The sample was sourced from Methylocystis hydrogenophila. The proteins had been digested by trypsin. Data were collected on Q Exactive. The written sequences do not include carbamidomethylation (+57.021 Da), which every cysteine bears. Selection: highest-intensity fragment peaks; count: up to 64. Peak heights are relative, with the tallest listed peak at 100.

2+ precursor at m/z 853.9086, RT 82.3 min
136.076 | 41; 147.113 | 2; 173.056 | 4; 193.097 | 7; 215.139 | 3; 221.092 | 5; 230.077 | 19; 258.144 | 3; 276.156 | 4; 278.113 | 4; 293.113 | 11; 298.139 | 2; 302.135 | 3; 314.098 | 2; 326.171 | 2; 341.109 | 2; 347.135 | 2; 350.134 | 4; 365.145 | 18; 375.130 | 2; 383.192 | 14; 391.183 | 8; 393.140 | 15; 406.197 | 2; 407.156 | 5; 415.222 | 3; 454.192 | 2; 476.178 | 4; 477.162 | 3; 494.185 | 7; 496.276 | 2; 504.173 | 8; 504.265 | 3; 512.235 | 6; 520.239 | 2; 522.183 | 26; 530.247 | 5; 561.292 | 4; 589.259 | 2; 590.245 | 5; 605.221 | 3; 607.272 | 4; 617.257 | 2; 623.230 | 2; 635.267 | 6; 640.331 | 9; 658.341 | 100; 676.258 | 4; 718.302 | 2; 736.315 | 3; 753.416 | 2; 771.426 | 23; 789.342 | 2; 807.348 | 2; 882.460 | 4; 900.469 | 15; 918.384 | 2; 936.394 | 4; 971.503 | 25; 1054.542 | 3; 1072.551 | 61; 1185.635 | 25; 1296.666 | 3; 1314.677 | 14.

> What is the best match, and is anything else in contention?
DGGYEITAELPGLDEK, 0.99

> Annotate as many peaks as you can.
- 136.076: imm. Y
- 147.113: y1
- 173.056: b2
- 193.097: internal GY-CO
- 215.139: internal IT
- 221.092: internal GY
- 230.077: b3
- 258.144: y2-H2O
- 276.156: y2
- 278.113: internal GGY
- 293.113: internal YE
- 302.135: internal TAE
- 350.134: internal GYE
- 365.145: a4
- 375.130: b4-H2O
- 383.192: internal PGLD
- 391.183: y3
- 393.140: b4
- 406.197: internal YEI
- 407.156: internal GGYE
- 415.222: internal EITA
- 494.185: a5
- 504.173: b5-H2O
- 504.265: y4
- 512.235: internal PGLDE
- 522.183: b5
- 561.292: y5
- 607.272: a6
- 617.257: b6-H2O
- 635.267: b6
- 640.331: y6-H2O
- 658.341: y6
- 718.302: b7-H2O
- 736.315: b7
- 753.416: y7-H2O
- 771.426: y7
- 789.342: b8-H2O
- 807.348: b8
- 882.460: y8-H2O
- 900.469: y8
- 918.384: b9-H2O
- 936.394: b9
- 971.503: y9
- 1054.542: y10-H2O
- 1072.551: y10
- 1185.635: y11
- 1296.666: y12-H2O
- 1314.677: y12